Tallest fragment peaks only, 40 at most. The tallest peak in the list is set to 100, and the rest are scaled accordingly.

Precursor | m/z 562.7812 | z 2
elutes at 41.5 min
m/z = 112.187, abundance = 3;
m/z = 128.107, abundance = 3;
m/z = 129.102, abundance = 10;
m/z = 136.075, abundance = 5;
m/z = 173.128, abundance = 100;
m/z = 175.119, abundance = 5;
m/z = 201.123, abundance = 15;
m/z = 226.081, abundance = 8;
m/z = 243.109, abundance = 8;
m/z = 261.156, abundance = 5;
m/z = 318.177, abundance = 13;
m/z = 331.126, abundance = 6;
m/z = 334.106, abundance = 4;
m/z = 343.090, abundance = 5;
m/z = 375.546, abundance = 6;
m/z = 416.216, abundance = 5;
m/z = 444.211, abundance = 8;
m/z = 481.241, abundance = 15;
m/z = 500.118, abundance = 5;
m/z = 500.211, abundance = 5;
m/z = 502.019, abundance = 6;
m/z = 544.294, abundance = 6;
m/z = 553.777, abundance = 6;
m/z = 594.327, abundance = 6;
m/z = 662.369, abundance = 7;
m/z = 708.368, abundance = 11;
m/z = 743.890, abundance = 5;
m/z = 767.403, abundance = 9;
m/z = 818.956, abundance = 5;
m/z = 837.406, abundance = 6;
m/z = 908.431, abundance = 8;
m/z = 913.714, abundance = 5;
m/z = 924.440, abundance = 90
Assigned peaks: y1-H2O 129.102, immonium Y 136.075, a2 173.128, b2 201.123, y2 261.156, y3 318.177, int(SEN) 331.126, int(SENL) 444.211, y4 481.241, p-H2O++ 553.777, y5 594.327, y6 708.368, y7 837.406, y8 924.440
Candidate sequences:
- TVSENLYGNK, very high
Share of listed intensity explained: 74%
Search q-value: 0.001
From protein: Protein TIC 214 (TIC214, P56785)
Protein's organism: Arabidopsis thaliana
Observed mass: 1123.548 Da
Order not fixed by the main ion series: T1-V2, N9-K10

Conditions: Sample source (organism): Arabidopsis thaliana. Conditions of this sample: material: leaf; extract: anti-GFP immunoprecipitate, on-bead tryptic digest. enzyme=trypsin. The instrument was LTQ Orbitrap.